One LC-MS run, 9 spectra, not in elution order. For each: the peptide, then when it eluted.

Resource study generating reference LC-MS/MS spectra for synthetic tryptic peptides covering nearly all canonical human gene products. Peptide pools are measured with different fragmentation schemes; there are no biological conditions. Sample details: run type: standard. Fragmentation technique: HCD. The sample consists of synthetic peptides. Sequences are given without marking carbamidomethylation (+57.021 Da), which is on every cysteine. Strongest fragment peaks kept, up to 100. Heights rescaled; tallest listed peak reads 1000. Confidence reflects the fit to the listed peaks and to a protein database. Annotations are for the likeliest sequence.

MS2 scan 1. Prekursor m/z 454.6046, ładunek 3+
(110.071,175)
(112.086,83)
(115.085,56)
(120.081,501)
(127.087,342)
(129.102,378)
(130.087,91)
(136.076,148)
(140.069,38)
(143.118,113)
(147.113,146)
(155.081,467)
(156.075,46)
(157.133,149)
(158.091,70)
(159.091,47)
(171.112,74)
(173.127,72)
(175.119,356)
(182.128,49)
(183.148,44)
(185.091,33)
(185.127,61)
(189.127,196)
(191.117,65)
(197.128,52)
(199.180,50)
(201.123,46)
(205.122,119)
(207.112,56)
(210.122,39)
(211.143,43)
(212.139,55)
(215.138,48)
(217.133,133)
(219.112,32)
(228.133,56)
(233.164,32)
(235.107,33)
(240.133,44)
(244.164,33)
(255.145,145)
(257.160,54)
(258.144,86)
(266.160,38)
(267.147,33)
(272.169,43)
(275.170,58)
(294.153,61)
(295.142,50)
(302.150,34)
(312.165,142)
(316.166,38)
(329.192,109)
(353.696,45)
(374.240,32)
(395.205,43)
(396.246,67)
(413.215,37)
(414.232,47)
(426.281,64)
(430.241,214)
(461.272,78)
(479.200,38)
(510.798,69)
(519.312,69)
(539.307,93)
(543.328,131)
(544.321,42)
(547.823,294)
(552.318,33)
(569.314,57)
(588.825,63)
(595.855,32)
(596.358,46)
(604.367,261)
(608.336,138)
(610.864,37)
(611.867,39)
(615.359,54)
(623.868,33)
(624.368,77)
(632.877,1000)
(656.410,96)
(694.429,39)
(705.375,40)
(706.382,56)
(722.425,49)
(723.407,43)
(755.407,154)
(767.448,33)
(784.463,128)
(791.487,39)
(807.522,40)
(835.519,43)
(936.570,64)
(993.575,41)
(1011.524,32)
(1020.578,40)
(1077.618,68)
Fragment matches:
| m/z | ion |
|---|---|
| 112.086 | imm. R-NH3 |
| 127.087 | a2 |
| 143.118 | int GL-CO |
| 155.081 | b2 |
| 158.091 | y1-NH3 |
| 171.112 | int GL |
| 175.119 | y1 |
| 197.128 | int LT-H2O |
| 207.112 | y4-NH3(2+) |
| 215.138 | int LT |
| 228.133 | int GLG |
| 255.145 | y2-NH3 |
| 272.169 | y2 |
| 312.165 | y3-NH3 |
| 329.192 | y3 |
| 413.215 | y4-NH3 |
| 430.241 | y4 |
| 510.798 | y9-NH3(2+) |
| 519.312 | y9(2+) |
| 539.307 | y10-NH3(2+) |
| 543.328 | y5 |
| 547.823 | y10(2+) |
| 595.855 | y11-NH3(2+) |
| 596.358 | y11-NH3(2+)+i |
| 604.367 | y11(2+) |
| 623.868 | y12-H2O(2+) |
| 624.368 | y12-NH3(2+) |
| 632.877 | y12(2+) |
| 656.410 | y6 |
| 767.448 | y7-NH3 |
| 784.463 | y7 |
| 1077.618 | y10-NH3 |
Match: PGLGPRQLLTGPR
Confidence in the match: 0.99
Not ruled out: -
Retention time: 34.5 min

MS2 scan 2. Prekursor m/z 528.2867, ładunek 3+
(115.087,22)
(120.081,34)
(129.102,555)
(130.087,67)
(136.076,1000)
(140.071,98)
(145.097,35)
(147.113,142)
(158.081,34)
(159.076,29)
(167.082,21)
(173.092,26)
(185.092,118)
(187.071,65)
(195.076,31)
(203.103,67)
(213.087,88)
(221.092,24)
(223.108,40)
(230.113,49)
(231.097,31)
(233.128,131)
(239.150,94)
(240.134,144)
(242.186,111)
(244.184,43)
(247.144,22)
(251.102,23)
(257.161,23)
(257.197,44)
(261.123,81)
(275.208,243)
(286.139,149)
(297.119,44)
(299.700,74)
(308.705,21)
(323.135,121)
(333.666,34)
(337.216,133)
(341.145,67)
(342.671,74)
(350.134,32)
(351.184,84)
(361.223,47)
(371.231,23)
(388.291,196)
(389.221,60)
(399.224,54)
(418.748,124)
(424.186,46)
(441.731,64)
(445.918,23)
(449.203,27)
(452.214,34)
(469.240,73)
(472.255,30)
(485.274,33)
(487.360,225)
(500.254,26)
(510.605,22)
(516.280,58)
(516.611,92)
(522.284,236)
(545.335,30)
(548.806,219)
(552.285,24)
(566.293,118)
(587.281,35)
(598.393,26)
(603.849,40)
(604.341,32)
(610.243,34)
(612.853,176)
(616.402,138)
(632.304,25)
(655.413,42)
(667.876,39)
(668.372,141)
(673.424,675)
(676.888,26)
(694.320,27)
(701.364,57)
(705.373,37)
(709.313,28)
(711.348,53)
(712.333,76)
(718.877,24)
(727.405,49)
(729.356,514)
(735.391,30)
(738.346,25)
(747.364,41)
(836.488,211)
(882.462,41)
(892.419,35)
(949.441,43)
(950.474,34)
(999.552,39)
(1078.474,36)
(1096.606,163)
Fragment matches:
| m/z | ion |
|---|---|
| 129.102 | y1-H2O |
| 130.087 | y1-NH3 |
| 136.076 | imm. Y |
| 147.113 | y1 |
| 159.076 | int GE-CO |
| 187.071 | int GE |
| 203.103 | a2 |
| 213.087 | b2-H2O |
| 221.092 | int YG |
| 230.113 | int TQ |
| 231.097 | b2 |
| 233.128 | int PY-CO |
| 242.186 | int IK |
| 244.184 | y4(2+) |
| 257.161 | int QK |
| 257.197 | y2-H2O |
| 261.123 | int PY |
| 275.208 | y2 |
| 286.139 | int GEV |
| 299.700 | y5-H2O(2+) |
| 308.705 | y5(2+) |
| 337.216 | y6(2+) |
| 341.145 | b3-H2O |
| 350.134 | int YGE |
| 388.291 | y3 |
| 389.221 | int KPY |
| 399.224 | int GEVI |
| 418.748 | y7(2+) |
| 424.186 | int PYY |
| 449.203 | int YGEV |
| 469.240 | b4-H2O |
| 485.274 | y12(3+) |
| 487.360 | y4 |
| 522.284 | p-H2O(3+) |
| 548.806 | y9(2+) |
| 552.285 | int KPYY |
| 566.293 | b5-H2O |
| 598.393 | y5-H2O |
| 603.849 | y10-H2O(2+) |
| 604.341 | y10-NH3(2+) |
| 612.853 | y10(2+) |
| 616.402 | y5 |
| 655.413 | y6-H2O |
| 667.876 | y11-H2O(2+) |
| 668.372 | y11-NH3(2+) |
| 673.424 | y6 |
| 676.888 | y11(2+) |
| 718.877 | b12(2+) |
| 727.405 | y12(2+) |
| 729.356 | b6-H2O |
| 747.364 | b6 |
| 836.488 | y7 |
| 892.419 | b7-H2O |
| 949.441 | b8-H2O |
| 999.552 | y8 |
| 1096.606 | y9 |
Match: ETQKPYYGEVIKK
Confidence in the match: 0.99
Not ruled out: -
Retention time: 20.9 min

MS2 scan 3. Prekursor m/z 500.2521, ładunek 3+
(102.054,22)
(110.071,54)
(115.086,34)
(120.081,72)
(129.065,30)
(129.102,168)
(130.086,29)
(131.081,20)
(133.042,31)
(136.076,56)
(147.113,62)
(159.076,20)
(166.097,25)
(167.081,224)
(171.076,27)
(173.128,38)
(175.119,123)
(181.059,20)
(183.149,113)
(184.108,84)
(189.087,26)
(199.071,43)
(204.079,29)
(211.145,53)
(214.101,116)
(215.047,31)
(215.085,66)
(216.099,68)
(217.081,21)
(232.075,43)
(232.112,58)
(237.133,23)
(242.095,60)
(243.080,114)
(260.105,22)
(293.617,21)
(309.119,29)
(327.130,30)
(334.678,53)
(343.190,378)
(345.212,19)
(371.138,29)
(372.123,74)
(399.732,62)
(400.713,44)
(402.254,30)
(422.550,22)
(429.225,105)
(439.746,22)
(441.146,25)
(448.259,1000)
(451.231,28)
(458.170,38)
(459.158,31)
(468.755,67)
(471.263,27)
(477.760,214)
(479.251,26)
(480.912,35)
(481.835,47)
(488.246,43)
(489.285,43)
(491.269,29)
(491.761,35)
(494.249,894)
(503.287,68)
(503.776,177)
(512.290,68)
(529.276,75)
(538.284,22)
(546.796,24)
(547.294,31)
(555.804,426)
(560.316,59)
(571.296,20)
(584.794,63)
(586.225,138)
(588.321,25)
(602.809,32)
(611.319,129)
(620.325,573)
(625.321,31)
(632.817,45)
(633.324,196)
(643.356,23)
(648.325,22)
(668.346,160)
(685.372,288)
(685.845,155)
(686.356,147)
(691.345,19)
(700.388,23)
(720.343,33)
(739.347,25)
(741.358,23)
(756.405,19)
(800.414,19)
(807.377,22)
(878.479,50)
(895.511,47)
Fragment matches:
| m/z | ion |
|---|---|
| 102.054 | imm. E |
| 175.119 | y1 |
| 183.149 | int PL-CO |
| 189.087 | int ES-CO |
| 199.071 | int ES-H2O |
| 211.145 | int PL |
| 216.099 | int SQ |
| 217.081 | int ES |
| 232.112 | a2 |
| 242.095 | b2-H2O |
| 243.080 | b2-NH3 |
| 260.105 | b2 |
| 334.678 | y6-NH3(2+) |
| 343.190 | y6(2+) |
| 371.138 | b3-H2O |
| 372.123 | b3-NH3 |
| 399.732 | y7(2+) |
| 402.254 | y3 |
| 439.746 | y8-NH3(2+) |
| 448.259 | y8(2+) |
| 458.170 | b4-H2O |
| 459.158 | b4-NH3 |
| 494.249 | p-H2O(3+) |
| 503.287 | y9-H2O(2+) |
| 503.776 | y9-NH3(2+) |
| 512.290 | y9(2+) |
| 546.796 | y10-H2O(2+) |
| 547.294 | y10-NH3(2+) |
| 555.804 | y10(2+) |
| 571.296 | y5-NH3 |
| 586.225 | b5-H2O |
| 588.321 | y5 |
| 611.319 | y11-H2O(2+) |
| 620.325 | y11(2+) |
| 668.346 | y6-NH3 |
| 685.372 | y6 |
| 685.845 | y12(2+) |
| 878.479 | y8-NH3 |
| 895.511 | y8 |
Match: QMESQPLPGERAR
Confidence in the match: 0.99
Not ruled out: -
Retention time: 20.0 min

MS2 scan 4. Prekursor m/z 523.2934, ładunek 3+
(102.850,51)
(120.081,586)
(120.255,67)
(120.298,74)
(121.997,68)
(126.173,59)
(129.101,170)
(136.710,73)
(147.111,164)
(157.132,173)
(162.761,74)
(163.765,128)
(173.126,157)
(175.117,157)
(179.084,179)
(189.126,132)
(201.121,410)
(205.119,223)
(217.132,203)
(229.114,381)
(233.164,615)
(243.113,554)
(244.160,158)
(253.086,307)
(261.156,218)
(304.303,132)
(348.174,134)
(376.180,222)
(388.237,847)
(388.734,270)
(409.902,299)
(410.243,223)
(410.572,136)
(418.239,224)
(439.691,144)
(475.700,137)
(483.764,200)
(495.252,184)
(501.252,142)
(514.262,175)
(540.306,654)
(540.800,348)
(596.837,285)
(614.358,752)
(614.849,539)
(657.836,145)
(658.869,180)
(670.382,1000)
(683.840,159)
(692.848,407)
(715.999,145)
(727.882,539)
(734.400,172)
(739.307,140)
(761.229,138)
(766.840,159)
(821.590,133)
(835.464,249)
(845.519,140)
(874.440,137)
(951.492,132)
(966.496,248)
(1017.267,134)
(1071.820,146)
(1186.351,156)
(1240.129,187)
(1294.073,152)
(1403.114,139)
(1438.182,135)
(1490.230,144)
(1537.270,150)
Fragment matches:
| m/z | ion |
|---|---|
| 120.081 | imm. F |
| 129.101 | y1-H2O |
| 147.111 | y1 |
| 201.121 | a2 |
| 229.114 | b2 |
| 376.180 | b3 |
| 418.239 | y7(2+) |
| 483.764 | y8(2+) |
| 540.306 | y9(2+) |
| 596.837 | y10(2+) |
| 670.382 | y11(2+) |
| 727.882 | y12(2+) |
| 835.464 | y7 |
| 966.496 | y8 |
Match: LDFILMGLFRQSK
Confidence in the match: 0.99
Not ruled out: -
Retention time: 56.8 min

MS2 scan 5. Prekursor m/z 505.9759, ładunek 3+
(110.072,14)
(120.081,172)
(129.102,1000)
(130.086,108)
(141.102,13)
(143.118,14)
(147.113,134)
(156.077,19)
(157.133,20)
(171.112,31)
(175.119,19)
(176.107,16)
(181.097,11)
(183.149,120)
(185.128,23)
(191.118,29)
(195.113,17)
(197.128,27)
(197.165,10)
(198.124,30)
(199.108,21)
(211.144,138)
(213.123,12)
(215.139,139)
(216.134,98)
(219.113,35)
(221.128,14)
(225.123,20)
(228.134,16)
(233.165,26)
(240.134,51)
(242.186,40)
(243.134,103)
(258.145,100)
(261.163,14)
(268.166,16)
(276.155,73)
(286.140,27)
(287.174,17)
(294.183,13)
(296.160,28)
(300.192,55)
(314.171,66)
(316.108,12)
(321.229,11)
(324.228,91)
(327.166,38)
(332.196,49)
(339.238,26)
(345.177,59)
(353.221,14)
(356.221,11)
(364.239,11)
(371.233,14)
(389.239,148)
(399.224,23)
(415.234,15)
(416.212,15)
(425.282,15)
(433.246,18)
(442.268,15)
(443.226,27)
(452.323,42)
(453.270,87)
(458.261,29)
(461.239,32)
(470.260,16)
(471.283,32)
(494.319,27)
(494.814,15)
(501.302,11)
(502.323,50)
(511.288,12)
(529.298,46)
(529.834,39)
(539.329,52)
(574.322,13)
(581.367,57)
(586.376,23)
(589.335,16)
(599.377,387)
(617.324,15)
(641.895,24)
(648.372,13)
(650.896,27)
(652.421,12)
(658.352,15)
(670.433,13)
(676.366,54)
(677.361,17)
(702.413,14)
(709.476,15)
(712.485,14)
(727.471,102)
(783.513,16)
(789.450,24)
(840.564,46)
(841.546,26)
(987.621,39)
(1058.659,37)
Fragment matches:
| m/z | ion |
|---|---|
| 120.081 | imm. F |
| 129.102 | y1-H2O |
| 130.086 | y1-NH3 |
| 147.113 | y1 |
| 157.133 | int LA-CO |
| 183.149 | int PI-CO |
| 185.128 | int LA |
| 191.118 | int AF-CO |
| 198.124 | b2-H2O |
| 199.108 | b2-NH3 |
| 211.144 | int PI |
| 215.139 | int EL-CO |
| 216.134 | b2 |
| 219.113 | int AF |
| 225.123 | int EL-H2O |
| 242.186 | int LK |
| 243.134 | int EL |
| 258.145 | y2-H2O |
| 276.155 | y2 |
| 296.160 | int ELA-H2O |
| 300.192 | y5(2+) |
| 314.171 | int ELA |
| 324.228 | int PIL |
| 327.166 | b3-H2O |
| 332.196 | int LAF |
| 339.238 | int LKP |
| 345.177 | b3 |
| 356.221 | int ILE |
| 364.239 | y6(2+) |
| 371.233 | y3-H2O |
| 389.239 | y3 |
| 442.268 | int KELA |
| 452.323 | int LKPI |
| 453.270 | int PILE |
| 458.261 | b4 |
| 461.239 | int ELAF |
| 494.319 | y8(2+) |
| 501.302 | a5 |
| 502.323 | y4 |
| 511.288 | b5-H2O |
| 529.298 | b5 |
| 529.834 | y9(2+) |
| 581.367 | y5-H2O |
| 586.376 | y10(2+) |
| 599.377 | y5 |
| 641.895 | y11-H2O(2+) |
| 648.372 | a6 |
| 650.896 | y11(2+) |
| 658.352 | b6-H2O |
| 676.366 | b6 |
| 727.471 | y6 |
| 789.450 | b7 |
| 987.621 | y8 |
| 1058.659 | y9 |
Match: SKELAFLKPILEK
Confidence in the match: 0.99
Not ruled out: -
Retention time: 40.5 min

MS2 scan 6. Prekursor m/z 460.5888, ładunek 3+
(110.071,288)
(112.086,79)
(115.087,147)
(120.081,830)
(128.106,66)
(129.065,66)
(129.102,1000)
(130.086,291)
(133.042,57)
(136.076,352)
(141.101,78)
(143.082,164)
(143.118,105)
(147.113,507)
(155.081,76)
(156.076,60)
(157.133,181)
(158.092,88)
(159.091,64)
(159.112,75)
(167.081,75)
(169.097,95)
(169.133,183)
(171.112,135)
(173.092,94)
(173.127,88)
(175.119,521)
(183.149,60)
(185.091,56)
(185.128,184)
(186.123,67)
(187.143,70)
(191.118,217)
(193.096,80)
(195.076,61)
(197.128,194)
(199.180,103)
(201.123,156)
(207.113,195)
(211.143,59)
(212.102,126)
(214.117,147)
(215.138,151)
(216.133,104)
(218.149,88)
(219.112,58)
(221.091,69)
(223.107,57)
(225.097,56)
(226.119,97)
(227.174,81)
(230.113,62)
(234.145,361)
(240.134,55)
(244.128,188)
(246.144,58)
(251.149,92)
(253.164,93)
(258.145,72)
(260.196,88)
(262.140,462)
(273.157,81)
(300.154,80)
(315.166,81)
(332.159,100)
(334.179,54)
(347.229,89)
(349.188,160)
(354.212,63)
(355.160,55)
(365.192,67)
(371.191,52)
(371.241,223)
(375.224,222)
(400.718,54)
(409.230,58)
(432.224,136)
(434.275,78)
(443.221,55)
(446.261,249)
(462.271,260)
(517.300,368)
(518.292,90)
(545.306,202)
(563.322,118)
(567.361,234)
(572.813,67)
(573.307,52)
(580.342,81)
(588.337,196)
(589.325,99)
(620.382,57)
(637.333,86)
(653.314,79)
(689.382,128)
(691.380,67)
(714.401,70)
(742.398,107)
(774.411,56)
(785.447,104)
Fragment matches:
| m/z | ion |
|---|---|
| 129.102 | y1-H2O |
| 130.086 | y1-NH3 |
| 136.076 | imm. Y |
| 147.113 | y1 |
| 169.097 | b2-NH3 |
| 186.123 | b2 |
| 214.117 | int AAA |
| 244.128 | y2-H2O |
| 262.140 | y2 |
| 273.157 | b5-H2O(2+) |
| 300.154 | int ALD |
| 315.166 | int TAAA |
| 332.159 | b3-NH3 |
| 334.179 | int GYL |
| 349.188 | b3 |
| 371.191 | int AALD |
| 375.224 | y3 |
| 409.230 | y8(2+) |
| 434.275 | a4 |
| 446.261 | y4 |
| 462.271 | b4 |
| 517.300 | y5 |
| 545.306 | b5-H2O |
| 563.322 | b5 |
| 588.337 | y6 |
| 689.382 | y7 |
| 691.380 | b6 |
| 774.411 | b7-H2O |
Match: KGYLTQTAAALDK
Confidence in the match: 0.99
Not ruled out: -
Retention time: 28.6 min

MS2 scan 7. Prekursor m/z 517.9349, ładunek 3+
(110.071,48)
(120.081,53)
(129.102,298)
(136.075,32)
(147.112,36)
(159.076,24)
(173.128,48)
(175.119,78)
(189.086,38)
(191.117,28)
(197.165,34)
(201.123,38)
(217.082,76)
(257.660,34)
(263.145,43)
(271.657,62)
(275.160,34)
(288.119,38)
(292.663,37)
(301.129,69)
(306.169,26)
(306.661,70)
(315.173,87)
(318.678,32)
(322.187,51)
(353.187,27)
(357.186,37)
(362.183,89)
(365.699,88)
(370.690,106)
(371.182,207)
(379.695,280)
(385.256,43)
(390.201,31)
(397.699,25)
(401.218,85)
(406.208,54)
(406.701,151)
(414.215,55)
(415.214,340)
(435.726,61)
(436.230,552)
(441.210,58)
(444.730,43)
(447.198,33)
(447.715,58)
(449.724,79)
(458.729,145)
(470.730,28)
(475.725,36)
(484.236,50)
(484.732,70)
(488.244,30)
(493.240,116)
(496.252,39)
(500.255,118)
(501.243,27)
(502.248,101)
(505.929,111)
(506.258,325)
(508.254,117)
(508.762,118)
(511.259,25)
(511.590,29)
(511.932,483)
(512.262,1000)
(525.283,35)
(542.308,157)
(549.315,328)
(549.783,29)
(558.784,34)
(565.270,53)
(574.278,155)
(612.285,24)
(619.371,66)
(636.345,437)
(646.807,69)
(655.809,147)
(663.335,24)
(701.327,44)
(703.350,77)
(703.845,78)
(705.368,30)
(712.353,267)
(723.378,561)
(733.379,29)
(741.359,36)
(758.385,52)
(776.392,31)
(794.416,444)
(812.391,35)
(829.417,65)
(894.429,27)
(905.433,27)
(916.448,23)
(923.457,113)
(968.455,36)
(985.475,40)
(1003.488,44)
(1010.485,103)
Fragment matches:
| m/z | ion |
|---|---|
| 110.071 | imm. H |
| 120.081 | imm. F |
| 136.075 | imm. Y |
| 159.076 | int AS |
| 173.128 | int SI-CO |
| 175.119 | y1 |
| 189.086 | int SE-CO |
| 201.123 | int SI |
| 217.082 | int SE |
| 263.145 | b4-NH3(2+) |
| 271.657 | b4(2+) |
| 275.160 | y4(2+) |
| 288.119 | int SEA |
| 301.129 | int YH |
| 306.169 | b5-H2O(2+) |
| 306.661 | b5-NH3(2+) |
| 315.173 | b5(2+) |
| 318.678 | y5(2+) |
| 322.187 | y2 |
| 353.187 | y6-H2O(2+) |
| 370.690 | b6-H2O(2+) |
| 371.182 | b6-NH3(2+) |
| 379.695 | b6(2+) |
| 406.208 | b7-H2O(2+) |
| 406.701 | b7-NH3(2+) |
| 414.215 | int LYH |
| 415.214 | b7(2+) |
| 436.230 | y3 |
| 449.724 | b8-H2O(2+) |
| 458.729 | b8(2+) |
| 493.240 | b9-H2O(2+) |
| 501.243 | int LYHS |
| 502.248 | b9(2+) |
| 511.932 | p-H2O(3+) |
| 512.262 | p-NH3(3+) |
| 525.283 | b4-NH3 |
| 542.308 | b4 |
| 549.315 | y4 |
| 549.783 | b10-H2O(2+) |
| 558.784 | b10(2+) |
| 565.270 | y10-H2O(2+) |
| 574.278 | y10(2+) |
| 636.345 | y5 |
| 646.807 | y11-H2O(2+) |
| 655.809 | y11(2+) |
| 703.350 | y12-H2O(2+) |
| 703.845 | y12-H2O(2+)+i |
| 705.368 | y6-H2O |
| 712.353 | y12(2+) |
| 723.378 | y6 |
| 741.359 | b6-NH3 |
| 758.385 | b6 |
| 794.416 | y7 |
| 812.391 | b7-NH3 |
| 829.417 | b7 |
| 916.448 | b8 |
| 923.457 | y8 |
| 985.475 | b9-H2O |
| 1003.488 | b9 |
| 1010.485 | y9 |
Match: KLYHSEASSINFR
Confidence in the match: 0.99
Not ruled out: -
Retention time: 24.0 min

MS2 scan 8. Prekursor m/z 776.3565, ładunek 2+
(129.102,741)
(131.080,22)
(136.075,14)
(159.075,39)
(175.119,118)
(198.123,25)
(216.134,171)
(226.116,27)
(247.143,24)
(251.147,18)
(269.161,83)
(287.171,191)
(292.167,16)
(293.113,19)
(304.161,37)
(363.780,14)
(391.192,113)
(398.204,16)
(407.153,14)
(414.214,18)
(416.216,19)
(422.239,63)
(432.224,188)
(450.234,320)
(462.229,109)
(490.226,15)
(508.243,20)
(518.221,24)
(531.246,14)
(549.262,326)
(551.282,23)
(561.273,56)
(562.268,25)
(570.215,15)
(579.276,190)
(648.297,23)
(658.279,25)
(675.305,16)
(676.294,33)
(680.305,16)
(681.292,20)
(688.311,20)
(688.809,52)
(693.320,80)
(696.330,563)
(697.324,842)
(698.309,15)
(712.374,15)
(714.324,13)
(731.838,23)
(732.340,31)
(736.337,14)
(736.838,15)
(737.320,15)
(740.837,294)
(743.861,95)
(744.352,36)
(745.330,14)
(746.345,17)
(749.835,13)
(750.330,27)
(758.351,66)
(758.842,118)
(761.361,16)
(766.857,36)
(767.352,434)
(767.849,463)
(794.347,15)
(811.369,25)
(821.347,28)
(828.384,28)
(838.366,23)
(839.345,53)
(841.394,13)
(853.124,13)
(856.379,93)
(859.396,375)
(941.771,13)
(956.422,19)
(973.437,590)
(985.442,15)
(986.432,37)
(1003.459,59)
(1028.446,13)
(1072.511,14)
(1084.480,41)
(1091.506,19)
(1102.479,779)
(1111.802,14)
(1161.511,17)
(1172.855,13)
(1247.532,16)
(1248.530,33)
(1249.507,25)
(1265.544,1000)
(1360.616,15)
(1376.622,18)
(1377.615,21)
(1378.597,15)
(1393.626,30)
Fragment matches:
| m/z | ion |
|---|---|
| 131.080 | a2 |
| 136.075 | imm. Y |
| 159.075 | b2 |
| 175.119 | y1 |
| 198.123 | int SK-H2O |
| 216.134 | int SK |
| 269.161 | b3-H2O |
| 287.171 | b3 |
| 292.167 | int KY |
| 293.113 | int YE |
| 304.161 | y2 |
| 391.192 | y3 |
| 407.153 | int YEN |
| 422.239 | a4 |
| 432.224 | b4-H2O |
| 450.234 | b4 |
| 462.229 | y4 |
| 508.243 | int SKYE |
| 531.246 | y5-H2O |
| 549.262 | y5 |
| 551.282 | a5 |
| 561.273 | b5-H2O |
| 570.215 | int YENY |
| 579.276 | b5 |
| 675.305 | b6-H2O |
| 676.294 | b6-NH3 |
| 680.305 | b12-H2O(2+) |
| 688.311 | y11-H2O(2+) |
| 688.809 | y11-NH3(2+) |
| 693.320 | b6 |
| 696.330 | y6 |
| 697.324 | y11(2+) |
| 731.838 | y12-H2O(2+) |
| 732.340 | y12-H2O(2+)+i |
| 740.837 | y12(2+) |
| 767.352 | p-H2O(2+) |
| 767.849 | p-NH3(2+) |
| 828.384 | a7 |
| 838.366 | b7-H2O |
| 839.345 | b7-NH3 |
| 841.394 | y7-H2O |
| 856.379 | b7 |
| 859.396 | y7 |
| 956.422 | y8-NH3 |
| 973.437 | y8 |
| 985.442 | b8-H2O |
| 986.432 | b8-NH3 |
| 1003.459 | b8 |
| 1084.480 | y9-H2O |
| 1102.479 | y9 |
| 1161.511 | b10 |
| 1247.532 | y10-H2O |
| 1265.544 | y10 |
| 1376.622 | y11-NH3 |
| 1377.615 | y11-NH3+i |
| 1393.626 | y11 |
Match: ASKYENYFSASER
Confidence in the match: 0.99
Not ruled out: -
Retention time: 27.1 min

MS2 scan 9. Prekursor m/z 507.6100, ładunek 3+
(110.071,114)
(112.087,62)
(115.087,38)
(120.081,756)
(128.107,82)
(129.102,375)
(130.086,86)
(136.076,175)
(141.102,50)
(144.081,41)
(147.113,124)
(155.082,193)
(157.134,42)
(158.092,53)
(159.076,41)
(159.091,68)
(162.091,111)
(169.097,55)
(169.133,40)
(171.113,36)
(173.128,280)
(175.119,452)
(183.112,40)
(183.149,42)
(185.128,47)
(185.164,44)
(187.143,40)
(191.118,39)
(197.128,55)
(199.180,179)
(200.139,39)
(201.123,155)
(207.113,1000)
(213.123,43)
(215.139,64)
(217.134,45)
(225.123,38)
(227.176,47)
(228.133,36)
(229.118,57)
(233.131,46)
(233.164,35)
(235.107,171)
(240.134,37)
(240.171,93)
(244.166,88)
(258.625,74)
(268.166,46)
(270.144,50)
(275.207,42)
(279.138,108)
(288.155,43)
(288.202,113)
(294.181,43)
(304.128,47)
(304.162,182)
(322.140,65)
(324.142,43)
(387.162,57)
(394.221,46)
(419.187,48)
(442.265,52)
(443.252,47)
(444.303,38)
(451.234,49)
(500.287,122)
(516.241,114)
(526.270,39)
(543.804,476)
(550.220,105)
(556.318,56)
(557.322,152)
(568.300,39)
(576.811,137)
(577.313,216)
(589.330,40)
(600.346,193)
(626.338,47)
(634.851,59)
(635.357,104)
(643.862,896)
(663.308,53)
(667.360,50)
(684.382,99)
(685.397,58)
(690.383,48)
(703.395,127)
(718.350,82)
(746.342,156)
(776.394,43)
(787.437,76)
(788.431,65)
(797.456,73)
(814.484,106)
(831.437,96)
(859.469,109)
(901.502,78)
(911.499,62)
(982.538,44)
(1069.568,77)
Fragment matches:
| m/z | ion |
|---|---|
| 112.087 | imm. R-NH3 |
| 120.081 | imm. F |
| 158.092 | y1-NH3 |
| 159.076 | int SA |
| 173.128 | int SL-CO |
| 175.119 | y1 |
| 183.112 | int SL-H2O |
| 200.139 | int NL-CO |
| 201.123 | int SL |
| 207.113 | a2 |
| 228.133 | int NL |
| 235.107 | b2 |
| 270.144 | int SLS-H2O |
| 288.155 | int SLS |
| 288.202 | y2 |
| 304.128 | b3-H2O |
| 322.140 | b3 |
| 444.303 | y3 |
| 500.287 | y8(2+) |
| 543.804 | y9(2+) |
| 556.318 | y4-NH3 |
| 600.346 | y10(2+) |
| 634.851 | y11-H2O(2+) |
| 643.862 | y11(2+) |
| 684.382 | y5-NH3 |
| 797.456 | y6-NH3 |
| 814.484 | y6 |
| 911.499 | y7-NH3 |
| 982.538 | y8-NH3 |
| 1069.568 | y9-NH3 |
Match: SFSLSANLQERLR
Confidence in the match: 0.99
Not ruled out: -
Retention time: 38.9 min